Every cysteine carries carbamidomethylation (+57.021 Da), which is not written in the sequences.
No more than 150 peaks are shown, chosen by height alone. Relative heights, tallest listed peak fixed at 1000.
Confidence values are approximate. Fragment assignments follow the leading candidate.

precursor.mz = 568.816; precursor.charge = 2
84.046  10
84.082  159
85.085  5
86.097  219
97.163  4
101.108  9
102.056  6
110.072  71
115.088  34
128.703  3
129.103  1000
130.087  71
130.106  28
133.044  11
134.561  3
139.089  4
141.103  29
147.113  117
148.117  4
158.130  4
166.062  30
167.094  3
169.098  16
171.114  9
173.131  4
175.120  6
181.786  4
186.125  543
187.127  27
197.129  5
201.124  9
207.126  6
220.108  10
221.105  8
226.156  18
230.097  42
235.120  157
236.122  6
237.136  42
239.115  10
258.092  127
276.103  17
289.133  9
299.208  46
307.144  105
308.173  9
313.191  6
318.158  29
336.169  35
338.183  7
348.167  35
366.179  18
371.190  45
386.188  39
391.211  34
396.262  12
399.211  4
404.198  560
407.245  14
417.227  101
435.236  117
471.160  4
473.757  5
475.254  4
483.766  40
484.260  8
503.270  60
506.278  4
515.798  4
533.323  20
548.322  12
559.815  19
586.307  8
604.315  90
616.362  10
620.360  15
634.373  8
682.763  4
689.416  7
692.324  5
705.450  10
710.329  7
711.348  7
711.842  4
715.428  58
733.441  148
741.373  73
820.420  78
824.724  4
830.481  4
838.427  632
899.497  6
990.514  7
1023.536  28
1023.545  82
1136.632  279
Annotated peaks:
147.11  y1 +K
307.14  y2 +C
404.20  y3 +P
503.27  y4 +V
604.32  y5 +T
741.37  y6 +H
371.19  y6 2+
838.43  y7 +P
483.77  y8 2+ +K
1023.54  y9 +G
171.11  b2 +IG
299.21  b3 +K
396.26  b4 +P
533.32  b5 +H
634.37  b6 +T
733.44  b7 +V
990.51  b9 +PC
129.10  y1-H2O
130.09  y1-NH3
289.13  y2-H2O
386.19  y3-H2O
586.31  y5-H2O
820.42  y7-H2O
475.25  y8-NH3 2+
616.36  b6-H2O
715.43  b7-H2O
559.82  precursor-H2O 2+
1136.63  precursor
158.13  internal GK-CO
186.13  internal GK
197.13  internal VP
201.12  internal TV
207.13  internal PH-CO
221.11  internal HT-H2O
226.16  internal KP
230.10  internal PC-CO
235.12  internal PH
239.12  internal HT
258.09  internal PC
318.16  internal PHT-H2O
336.17  internal PHT
338.18  internal HTV
435.24  internal PHTV
692.32  internal PHTVPC
84.08  K-NH3 immonium
86.10  L/I immonium
101.11  K immonium
110.07  H immonium
133.04  C(cam) immonium
85.09  K-NH3 immonium isotope
130.11  y1-H2O isotope
148.12  y1 isotope
187.13  internal GK isotope
236.12  internal PH isotope
What it could be:
* IGKPHTVPCK (0.99)
Modified residues: only the fixed ones; Calculated monoisotopic mass: 1135.6172 Da; Matched intensity: 89%; Backbone bonds with an ion: 9 of 9; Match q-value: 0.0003; From protein: Small ribosomal subunit protein uS5 (Rps2, P25444); Measured neutral mass: 1135.617 Da; Stretches of unproven order: none

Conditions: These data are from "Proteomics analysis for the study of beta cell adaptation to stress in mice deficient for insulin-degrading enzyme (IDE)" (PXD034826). Material from Mus musculus was analysed. Sample details: strain: NOD; material: pancreatic islets. Proteins were subjected to digestion with trypsin. Data were collected on timsTOF. Peaks come from MaxQuant's processed lists, in which most multiply charged fragments are given as 1+.